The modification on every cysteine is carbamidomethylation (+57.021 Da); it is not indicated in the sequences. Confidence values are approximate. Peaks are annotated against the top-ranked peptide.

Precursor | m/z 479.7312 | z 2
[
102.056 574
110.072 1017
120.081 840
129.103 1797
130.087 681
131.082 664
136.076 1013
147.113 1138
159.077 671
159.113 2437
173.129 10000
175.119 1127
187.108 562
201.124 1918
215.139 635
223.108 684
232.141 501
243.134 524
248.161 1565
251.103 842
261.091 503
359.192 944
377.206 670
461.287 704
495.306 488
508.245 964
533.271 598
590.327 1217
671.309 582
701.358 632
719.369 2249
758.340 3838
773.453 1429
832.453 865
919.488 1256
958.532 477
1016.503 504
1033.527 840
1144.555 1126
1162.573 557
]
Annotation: 147.113: y1, 248.161: y2, 377.206: y3, 508.245: y4, 671.309: y5, 758.340: y6, 201.124: b2, 129.103: y1-H2O, 130.087: y1-NH3, 359.192: y3-H2O, 173.129: a2, 223.108: SY-CO internal, 251.103: SY internal, 261.091: ME internal, 102.056: immonium E, 136.076: immonium Y
Peptide: SLSYMETK 0.99
Modified residues: none; Monoisotopic mass: 957.4477 Da; Error: +0.1 ppm; Protein: DM10 domain-containing protein (Tb11.47.0006, Q387A9); Order taken from the database: S1-L2

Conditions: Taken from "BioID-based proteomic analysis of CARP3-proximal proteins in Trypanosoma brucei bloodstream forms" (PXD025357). Sample: Trypanosoma brucei. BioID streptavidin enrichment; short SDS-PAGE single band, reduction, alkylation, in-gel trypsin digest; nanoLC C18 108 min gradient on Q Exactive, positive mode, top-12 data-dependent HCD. Sample conditions: material: cells; time: bloodstream form. The protease here was trypsin. The data come from Q Exactive. Processing: isotope clusters collapsed and converted to charge 1; other peaks left as measured.